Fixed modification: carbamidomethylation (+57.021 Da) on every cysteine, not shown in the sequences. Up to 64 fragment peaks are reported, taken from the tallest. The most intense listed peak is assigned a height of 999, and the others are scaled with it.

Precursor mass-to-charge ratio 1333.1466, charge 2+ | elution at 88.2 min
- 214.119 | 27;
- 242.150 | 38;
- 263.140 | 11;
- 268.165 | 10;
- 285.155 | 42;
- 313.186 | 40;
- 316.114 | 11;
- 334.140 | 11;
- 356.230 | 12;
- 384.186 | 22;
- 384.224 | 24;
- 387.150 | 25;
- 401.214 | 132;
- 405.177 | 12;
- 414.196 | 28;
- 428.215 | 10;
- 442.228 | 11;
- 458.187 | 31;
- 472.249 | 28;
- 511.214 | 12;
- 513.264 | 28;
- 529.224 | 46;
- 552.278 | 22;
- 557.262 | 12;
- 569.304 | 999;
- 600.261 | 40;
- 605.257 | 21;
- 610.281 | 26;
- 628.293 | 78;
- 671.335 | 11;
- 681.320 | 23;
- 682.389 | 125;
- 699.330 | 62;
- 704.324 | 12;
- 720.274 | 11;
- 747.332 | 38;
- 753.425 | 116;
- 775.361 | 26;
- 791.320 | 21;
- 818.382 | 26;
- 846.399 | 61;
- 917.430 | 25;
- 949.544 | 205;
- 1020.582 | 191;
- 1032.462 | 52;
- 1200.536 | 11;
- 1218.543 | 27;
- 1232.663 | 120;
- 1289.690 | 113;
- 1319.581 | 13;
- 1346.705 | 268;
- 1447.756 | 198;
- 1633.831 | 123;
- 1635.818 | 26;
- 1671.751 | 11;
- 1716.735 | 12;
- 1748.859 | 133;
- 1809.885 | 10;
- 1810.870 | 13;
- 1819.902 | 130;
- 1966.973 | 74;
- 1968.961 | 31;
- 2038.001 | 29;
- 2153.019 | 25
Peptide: VAAAAEDAFADWTGGPDAPVAIPAPER
Assignment confidence: very high, 99%
Other contenders: none in contention
Elemental formula: C119H177N31O39
Share of listed intensity explained: 89%
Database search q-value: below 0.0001
Protein match: Peptidase, M16 (Pitrilysin) family (MXAN_3713, Q1D624)
Measured neutral mass: 2664.279 Da
Ion assignments:
mz,ion
569.304,y5
1346.705,y14
949.544,y9
1447.756,y15
1020.582,y10
1748.859,y17
401.214,y3
1819.902,y18
682.389,y6
1633.831,y16
1232.663,y12
753.425,y7
1289.690,y13
628.293,b7
1966.973,y19
699.330,b8
846.399,b9
1032.462,b11
285.155,internal-AAAA
313.186,b4
242.150,b3
2038.001,y20
513.264,b6
472.249,y4
214.119,internal-AAA
1218.543,b12
610.281,b7-H2O
917.430,b10
2153.019,y21
387.150,internal-AAED
384.224,b5
681.320,b8-H2O
384.186,y3-NH3
552.278,y5-NH3
1319.581,b13
1716.735,b18
405.177,internal-DAFA
356.230,a5
1200.536,b12-H2O
334.140,internal-DAF
316.114,internal-AED
671.335,a8
268.165,internal-APV

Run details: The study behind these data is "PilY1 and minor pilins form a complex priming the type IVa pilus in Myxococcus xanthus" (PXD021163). Material from Myxococcus xanthus DK 1622 was analysed. Recorded for this sample: strain: DK1622 derivative. Protein digestion was performed with trypsin. Instrument for these spectra: Q Exactive.